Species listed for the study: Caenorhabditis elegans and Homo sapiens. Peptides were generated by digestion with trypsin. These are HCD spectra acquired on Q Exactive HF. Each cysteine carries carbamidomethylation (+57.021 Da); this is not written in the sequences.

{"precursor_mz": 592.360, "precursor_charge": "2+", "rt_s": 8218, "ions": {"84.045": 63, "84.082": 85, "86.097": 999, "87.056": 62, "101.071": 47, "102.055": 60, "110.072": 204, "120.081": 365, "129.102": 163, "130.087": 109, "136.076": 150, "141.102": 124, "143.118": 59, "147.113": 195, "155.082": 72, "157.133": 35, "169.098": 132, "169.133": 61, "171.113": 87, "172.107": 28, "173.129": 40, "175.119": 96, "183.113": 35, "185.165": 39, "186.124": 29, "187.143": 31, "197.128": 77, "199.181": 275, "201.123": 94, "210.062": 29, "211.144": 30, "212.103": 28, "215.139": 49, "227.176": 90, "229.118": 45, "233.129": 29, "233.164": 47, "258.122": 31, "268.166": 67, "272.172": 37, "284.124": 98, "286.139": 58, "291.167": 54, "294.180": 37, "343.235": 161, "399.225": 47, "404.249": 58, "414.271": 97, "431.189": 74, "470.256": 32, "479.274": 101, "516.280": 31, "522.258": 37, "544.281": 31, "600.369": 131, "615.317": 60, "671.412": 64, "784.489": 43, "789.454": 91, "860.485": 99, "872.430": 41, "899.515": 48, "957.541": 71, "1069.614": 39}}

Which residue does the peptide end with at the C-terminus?
Lysine, K.

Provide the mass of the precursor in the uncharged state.
Neutral mass = 2 × (m/z − 1.00728) = 1182.705 Da.

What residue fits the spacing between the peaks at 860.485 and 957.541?
It works out to 97.056, which fits proline (P) (residue mass 97.053).

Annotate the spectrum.
| m/z | ion |
|---|---|
| 147.113 | y1+ |
| 343.235 | y3+ |
| 414.271 | y4+ |
| 789.454 | y7+ |
| 860.485 | y8+ |
| 957.541 | y9+ |
| 479.274 | y9++ |
| 227.176 | b2+ |
| 129.102 | y1-H2O+ |
| 130.087 | y1-NH3+ |
| 199.181 | a2+ |
| 141.102 | internal PA-CO |
| 169.098 | internal PA |
| 169.133 | internal PV-CO |
| 197.128 | internal PV |
| 211.144 | internal IP |
| 268.166 | internal APV |
| 284.124 | internal PAD |
| 431.189 | internal PADF |
| 544.281 | internal PADFI |
| 615.317 | internal PADFIA |
| 84.082 | immonium K-NH3 |
| 86.097 | immonium L/I |
| 120.081 | immonium F |

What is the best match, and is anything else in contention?
1. LIPADFIAPVK | confident, 99%

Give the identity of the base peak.
At m/z 86.097: immonium L/I, corresponding to the immonium ion of leucine or isoleucine.